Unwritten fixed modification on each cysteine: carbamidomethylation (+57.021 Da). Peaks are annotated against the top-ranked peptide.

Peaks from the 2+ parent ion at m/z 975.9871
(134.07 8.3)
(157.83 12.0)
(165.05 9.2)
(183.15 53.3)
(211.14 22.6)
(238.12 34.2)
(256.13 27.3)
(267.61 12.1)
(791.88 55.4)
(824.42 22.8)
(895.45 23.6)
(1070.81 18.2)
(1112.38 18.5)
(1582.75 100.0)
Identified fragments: 824.42 (y8+), 895.45 (y9+), 1582.75 (y16+), 791.88 (y16++), 256.13 (b3+), 238.12 (b3-H2O+), 183.15 (internal PI-CO), 211.14 (internal PI)
Potential peptides:
  GTPIPDSSSTLASGEFTGVK, 0.60
Measured neutral mass: 1949.960 Da

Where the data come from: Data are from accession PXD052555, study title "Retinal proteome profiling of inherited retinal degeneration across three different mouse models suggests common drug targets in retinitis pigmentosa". In terms of species, the sample is from Mus musculus. Retinal proteomes of inherited retinal degeneration mouse models were compared with age- and sex-matched wild-type mice to find shared disease pathways and possible drug targets in retinitis pigmentosa. This set holds the rd10 cohort reared in darkness to postnatal day 28, then moved to cyclic light and sampled at postnatal day 38, with 6 rd10 and 6 wild-type retinas analysed by data-dependent acquisition. Sample details: material: retina; genotype: Pde6b rd10 homozygous; health: retinitis pigmentosa model; time: postnatal day 38; setting: dark rearing to postnatal day 28, then cyclic light rearing for 9 days; sex: female. Proteins were proteolysed with trypsin. Measured on Q Exactive (HCD).